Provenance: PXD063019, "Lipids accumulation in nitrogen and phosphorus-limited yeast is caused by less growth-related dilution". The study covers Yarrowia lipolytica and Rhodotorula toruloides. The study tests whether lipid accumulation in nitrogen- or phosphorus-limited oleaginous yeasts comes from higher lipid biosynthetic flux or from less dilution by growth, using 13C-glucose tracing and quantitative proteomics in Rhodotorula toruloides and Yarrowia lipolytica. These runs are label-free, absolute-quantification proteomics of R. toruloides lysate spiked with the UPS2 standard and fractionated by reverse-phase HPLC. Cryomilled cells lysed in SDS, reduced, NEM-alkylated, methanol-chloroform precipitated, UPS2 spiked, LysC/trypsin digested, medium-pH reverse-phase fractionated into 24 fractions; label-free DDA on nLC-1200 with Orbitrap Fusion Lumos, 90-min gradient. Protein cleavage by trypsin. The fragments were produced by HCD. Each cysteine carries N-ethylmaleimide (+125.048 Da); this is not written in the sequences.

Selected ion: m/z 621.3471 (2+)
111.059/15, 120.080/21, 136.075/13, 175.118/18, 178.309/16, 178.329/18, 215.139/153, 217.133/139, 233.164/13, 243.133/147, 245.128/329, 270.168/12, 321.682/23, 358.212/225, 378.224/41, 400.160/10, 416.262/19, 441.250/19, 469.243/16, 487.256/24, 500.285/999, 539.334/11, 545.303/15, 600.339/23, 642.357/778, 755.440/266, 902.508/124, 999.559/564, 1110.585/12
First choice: IEPFLPELQR
Reliability: confident
Modified residues: none | Chemical formula: C58H92N14O16 | Theoretical neutral mass: 1240.6816 Da | Mass error: -1.5 ppm | Intensity explained: 97% | Backbone bonds with an ion: 7 of 9 | Measured neutral mass: 1240.680 Da | Residues the ladder does not order: I1-E2, L8-Q9
Peak labels:
ion	m/z
immonium F	120.080
y1	175.118
a2	215.139
PF-CO internal	217.133
b2	243.133
PF internal	245.128
y5²⁺	321.682
PFL internal	358.212
y6²⁺	378.224
y3	416.262
b4-H2O	469.243
b4	487.256
y8²⁺	500.285
y4	545.303
b5	600.339
y5	642.357
y6	755.440
y7	902.508
y8	999.559
y9-H2O	1110.585